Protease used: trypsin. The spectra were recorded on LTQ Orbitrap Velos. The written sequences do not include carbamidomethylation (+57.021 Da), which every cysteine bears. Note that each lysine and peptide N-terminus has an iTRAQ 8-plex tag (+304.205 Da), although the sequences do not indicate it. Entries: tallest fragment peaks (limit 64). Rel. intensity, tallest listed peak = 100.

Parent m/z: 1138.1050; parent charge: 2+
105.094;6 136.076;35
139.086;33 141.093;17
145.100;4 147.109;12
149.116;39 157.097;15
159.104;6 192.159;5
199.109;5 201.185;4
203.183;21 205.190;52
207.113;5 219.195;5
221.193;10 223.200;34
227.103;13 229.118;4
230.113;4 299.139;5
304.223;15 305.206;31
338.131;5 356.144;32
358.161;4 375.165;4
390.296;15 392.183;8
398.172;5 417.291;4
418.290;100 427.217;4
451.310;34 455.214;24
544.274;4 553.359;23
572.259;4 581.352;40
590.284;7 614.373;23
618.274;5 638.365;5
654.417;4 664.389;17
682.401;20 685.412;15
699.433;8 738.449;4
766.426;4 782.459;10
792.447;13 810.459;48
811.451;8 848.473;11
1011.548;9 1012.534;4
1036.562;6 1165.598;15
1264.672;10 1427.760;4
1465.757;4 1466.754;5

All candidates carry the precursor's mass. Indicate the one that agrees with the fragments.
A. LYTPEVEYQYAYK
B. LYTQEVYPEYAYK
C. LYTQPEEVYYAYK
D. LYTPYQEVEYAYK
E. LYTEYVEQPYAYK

Choice C (LYTQPEEVYYAYK).

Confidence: near certain, 99%
Annotation:
ion	m/z
y1	451.310
y2	614.373
y3	685.412
y4	848.473
y5	1011.548
y9	1465.757
b1	418.290
b2	581.352
b3	682.401
b4	810.459
b6	1036.562
b7	1165.598
b8	1264.672
b9	1427.760
b3-H2O	664.389
b4-H2O	792.447
a1	390.296
a2	553.359
a3	654.417
a4	782.459
internal EV	229.118
internal TQ	230.113
internal PEE-H2O	338.131
internal PEE	356.144
internal PEEVY	618.274
imm. Y	136.076
y9 M+1	1466.754